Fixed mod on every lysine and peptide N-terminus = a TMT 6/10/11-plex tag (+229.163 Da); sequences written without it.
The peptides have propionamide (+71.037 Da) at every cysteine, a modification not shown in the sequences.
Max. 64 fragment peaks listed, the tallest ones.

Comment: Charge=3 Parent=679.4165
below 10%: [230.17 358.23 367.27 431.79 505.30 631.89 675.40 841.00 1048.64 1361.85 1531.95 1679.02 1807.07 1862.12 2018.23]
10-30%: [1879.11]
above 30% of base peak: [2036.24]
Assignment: QFGIVTIGEEKK
How sure: 0.90
Alternative assignments: none
Modifications: only the fixed ones; Elemental formula: C85[13C]12H161N18[15N]3O25; Calculated monoisotopic mass: 2035.2286 Da; Precursor mass error: -0.5 ppm; Backbone bonds with an ion: 7 of 11; Protein's organism: Mus musculus; Precursor neutral mass: 2035.228 Da; Order not shown by the fragments: G3-I4, T6-I7, G8-E9
Peaks accounted for: 2036.24 is prec, 230.17 is cleaved tag, 1679.02 is y11, 358.23 is b1, 1048.64 is y5, 1531.95 is y10, 367.27 is y2^2, 675.40 is b4, 1361.85 is y8, 431.79 is y3^2, 505.30 is b2, 631.89 is y7^2

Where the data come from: Species of origin: Mus musculus. Recorded for this sample: material: brain myelin; mixed conditions: wild type and FA2H knockout at 6, 13 and 17 months. Proteins were cut into peptides with trypsin. The mass spectrometer used for acquisition was LTQ Orbitrap Velos. Fragment peaks have been charge-reduced to 1+ wherever their charge could be determined.